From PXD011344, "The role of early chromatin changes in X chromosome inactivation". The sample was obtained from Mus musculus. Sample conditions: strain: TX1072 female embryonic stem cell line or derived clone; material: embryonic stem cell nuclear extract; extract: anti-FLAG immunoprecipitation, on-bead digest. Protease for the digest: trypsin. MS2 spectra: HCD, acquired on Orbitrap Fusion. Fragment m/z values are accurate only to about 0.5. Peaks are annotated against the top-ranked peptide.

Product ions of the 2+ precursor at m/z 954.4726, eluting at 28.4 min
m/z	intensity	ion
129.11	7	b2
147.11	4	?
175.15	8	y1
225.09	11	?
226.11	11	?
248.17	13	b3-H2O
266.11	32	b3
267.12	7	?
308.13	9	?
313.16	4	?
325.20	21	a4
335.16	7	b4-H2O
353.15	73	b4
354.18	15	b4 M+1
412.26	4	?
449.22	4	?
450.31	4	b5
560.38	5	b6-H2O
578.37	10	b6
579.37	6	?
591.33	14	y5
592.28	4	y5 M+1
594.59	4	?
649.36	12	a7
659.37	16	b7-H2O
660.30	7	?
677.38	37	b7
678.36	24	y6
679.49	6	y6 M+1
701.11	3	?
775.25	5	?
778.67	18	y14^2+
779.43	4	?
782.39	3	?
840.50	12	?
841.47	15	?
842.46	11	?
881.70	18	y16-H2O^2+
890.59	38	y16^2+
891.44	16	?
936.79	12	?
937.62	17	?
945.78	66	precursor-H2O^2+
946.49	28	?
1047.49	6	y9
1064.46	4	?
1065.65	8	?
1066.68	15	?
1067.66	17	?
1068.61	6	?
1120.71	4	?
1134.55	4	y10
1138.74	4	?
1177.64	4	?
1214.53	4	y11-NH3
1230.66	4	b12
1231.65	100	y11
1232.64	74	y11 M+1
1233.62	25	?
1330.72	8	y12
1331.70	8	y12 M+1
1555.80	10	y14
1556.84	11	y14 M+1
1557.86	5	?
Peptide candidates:
1. GAHSPQVPSQLQSPMTSR, 0.99
Mods: none
Calculated monoisotopic mass: 1906.9319 Da
Precursor mass error: -0.7 ppm
Backbone bonds with an ion: 11 of 17
Source protein: Signal-induced proliferation-associated 1-like protein 1 (Sipa1l1, Q8C0T5)
Neutral mass: 1906.931 Da
Stretches of unproven order: G1-A2, Q10-Q12, P14-S17